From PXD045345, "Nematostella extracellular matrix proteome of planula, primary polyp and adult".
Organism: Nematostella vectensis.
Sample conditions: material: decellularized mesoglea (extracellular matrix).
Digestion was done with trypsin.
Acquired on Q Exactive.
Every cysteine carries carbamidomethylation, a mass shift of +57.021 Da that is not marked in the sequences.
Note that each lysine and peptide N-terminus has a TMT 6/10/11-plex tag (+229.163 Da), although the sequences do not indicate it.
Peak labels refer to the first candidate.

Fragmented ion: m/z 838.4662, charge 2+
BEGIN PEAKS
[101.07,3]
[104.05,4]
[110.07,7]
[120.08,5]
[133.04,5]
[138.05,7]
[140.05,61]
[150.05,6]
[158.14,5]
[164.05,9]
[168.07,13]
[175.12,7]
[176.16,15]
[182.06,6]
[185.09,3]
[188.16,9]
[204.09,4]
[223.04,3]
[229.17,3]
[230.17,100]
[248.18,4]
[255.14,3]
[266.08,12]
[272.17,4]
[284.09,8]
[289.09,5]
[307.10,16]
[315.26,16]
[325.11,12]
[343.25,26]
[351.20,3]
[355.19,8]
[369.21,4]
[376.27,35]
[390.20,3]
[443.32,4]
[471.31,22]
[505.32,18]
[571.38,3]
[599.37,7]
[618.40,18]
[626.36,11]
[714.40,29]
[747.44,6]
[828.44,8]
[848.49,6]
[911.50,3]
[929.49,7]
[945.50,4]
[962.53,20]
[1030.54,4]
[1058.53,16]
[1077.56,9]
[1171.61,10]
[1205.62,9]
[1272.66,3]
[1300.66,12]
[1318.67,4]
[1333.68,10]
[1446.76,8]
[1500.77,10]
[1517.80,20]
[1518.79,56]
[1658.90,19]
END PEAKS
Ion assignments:
* 376.27 = y1 +K
* 505.32 = y2 +E
* 618.40 = y3 +L
* 747.44 = y4 +E
* 848.49 = y5 +T
* 962.53 = y6 +N
* 1077.56 = y7 +D
* 1205.62 = y8 +Q
* 1333.68 = y9 +Q
* 343.25 = b1 +L
* 471.31 = b2 +Q
* 599.37 = b3 +Q
* 714.40 = b4 +D
* 828.44 = b5 +N
* 929.49 = b6 +T
* 1058.53 = b7 +E
* 1171.61 = b8 +L
* 1300.66 = b9 +E
* 945.50 = y6-NH3
* 315.26 = a1
* 443.32 = a2
* 571.38 = a3
* 1030.54 = a7
* 1272.66 = a9
* 101.07 = immonium Q
* 230.17 = intact tag
Suggested sequence: LQQDNTELEK - 99%
Error: -0.9 ppm
Cleavages seen: 9 of 9
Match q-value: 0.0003
Protein: Uncharacterized protein (NEMVEDRAFT_v1g246522, A7SP72)
Protein positions: 63-72
Neutral mass: 1674.918 Da